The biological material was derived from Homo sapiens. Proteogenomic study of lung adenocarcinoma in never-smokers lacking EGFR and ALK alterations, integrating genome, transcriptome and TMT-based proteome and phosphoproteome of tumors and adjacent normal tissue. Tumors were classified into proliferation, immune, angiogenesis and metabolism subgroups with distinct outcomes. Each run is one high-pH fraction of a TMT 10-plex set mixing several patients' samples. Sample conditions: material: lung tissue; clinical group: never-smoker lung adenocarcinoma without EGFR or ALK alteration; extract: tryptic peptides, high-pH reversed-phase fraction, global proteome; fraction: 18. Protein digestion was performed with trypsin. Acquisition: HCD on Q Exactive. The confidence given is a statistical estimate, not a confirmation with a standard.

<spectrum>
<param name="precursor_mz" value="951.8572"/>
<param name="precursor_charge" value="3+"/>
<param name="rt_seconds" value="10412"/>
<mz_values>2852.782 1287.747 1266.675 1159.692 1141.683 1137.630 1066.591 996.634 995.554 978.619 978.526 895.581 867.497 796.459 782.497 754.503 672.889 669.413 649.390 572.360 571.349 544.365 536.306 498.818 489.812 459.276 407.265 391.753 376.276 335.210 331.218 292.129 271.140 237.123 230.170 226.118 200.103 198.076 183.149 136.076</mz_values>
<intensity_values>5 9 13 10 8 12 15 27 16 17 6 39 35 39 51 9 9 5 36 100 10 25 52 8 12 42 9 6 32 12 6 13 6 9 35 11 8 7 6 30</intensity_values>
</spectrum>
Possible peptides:
1) [TMT6plex]-TQIPILTYQGGSVEAAQAFLC[Carbamidomethyl]K[TMT6plex] (almost certain, 99%)
PTMs: a TMT 6/10/11-plex tag on the N-terminus, carbamidomethylation on C21 and a TMT 6/10/11-plex tag on K22
Formula: C123[13C]8H211N29[15N]2O37S
Theoretical neutral mass: 2852.5512 Da
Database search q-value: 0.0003
Protein match: D-glutamate cyclase, mitochondrial (DGLUCY, Q7Z3D6)
Protein positions: 398-419
Protein's organism: Homo sapiens
Order not shown by the fragments: G10-V13
Peak annotations: y1 at 376.276, y2 at 536.306, y3 at 649.390, y4 at 796.459, y5 at 867.497, y6 at 995.554, y7 at 1066.591, y8 at 1137.630, y9 at 1266.675, b1 at 331.218, b2 at 459.276, b3 at 572.360, b4 at 669.413, b5 at 782.497, b6 at 895.581, b7 at 996.634, b8 at 1159.692, b9 at 1287.747, y6-NH3 at 978.526, b7-H2O at 978.619, b8-H2O at 1141.683, a3 at 544.365, a5 at 754.503, internal AQ at 200.103, internal AAQ at 271.140, internal YQ at 292.129, Y immonium at 136.076, tag ion at 230.170